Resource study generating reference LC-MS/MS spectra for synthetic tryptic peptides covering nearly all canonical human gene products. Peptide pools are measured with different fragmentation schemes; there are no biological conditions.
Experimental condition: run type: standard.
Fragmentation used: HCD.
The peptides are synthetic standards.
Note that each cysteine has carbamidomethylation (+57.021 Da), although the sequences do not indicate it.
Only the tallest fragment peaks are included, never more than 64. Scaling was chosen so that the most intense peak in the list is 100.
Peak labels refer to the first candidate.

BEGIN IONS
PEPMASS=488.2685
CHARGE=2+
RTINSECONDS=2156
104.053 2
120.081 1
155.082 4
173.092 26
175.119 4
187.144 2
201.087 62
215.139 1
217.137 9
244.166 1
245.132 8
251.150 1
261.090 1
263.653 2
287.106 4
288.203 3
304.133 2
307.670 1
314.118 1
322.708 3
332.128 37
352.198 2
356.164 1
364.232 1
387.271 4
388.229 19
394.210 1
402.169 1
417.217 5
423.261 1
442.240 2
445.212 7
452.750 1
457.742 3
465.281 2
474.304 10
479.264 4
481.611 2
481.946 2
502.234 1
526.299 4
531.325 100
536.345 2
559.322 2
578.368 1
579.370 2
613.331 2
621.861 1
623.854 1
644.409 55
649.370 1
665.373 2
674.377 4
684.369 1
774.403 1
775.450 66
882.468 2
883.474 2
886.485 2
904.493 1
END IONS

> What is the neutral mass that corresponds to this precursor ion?
Evaluating 2 × (m/z − 1.00728) gives 974.522 Da.

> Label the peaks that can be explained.
y5+ 531.325
y7+ 775.450
b2+ 201.087
y6+ 644.409
b3+ 332.128
a2+ 173.092
y7++ 388.229
y4+ 474.304
int(ML-CO) 217.137
int(ML) 245.132
b4+ 445.212
a4+ 417.217
y1+ 175.119
p-H2O++ 479.264
y3+ 387.271
y2+ 288.203
y6++ 322.708
imm M 104.053
y8-H2O+ 886.485
a3+ 304.133
b5+ 502.234
b3-H2O+ 314.118
y8++ 452.750
int(EM) 261.090
y8+ 904.493

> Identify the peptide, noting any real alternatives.
AEMLGSVIR
Reliability: near certain
Not ruled out: nothing close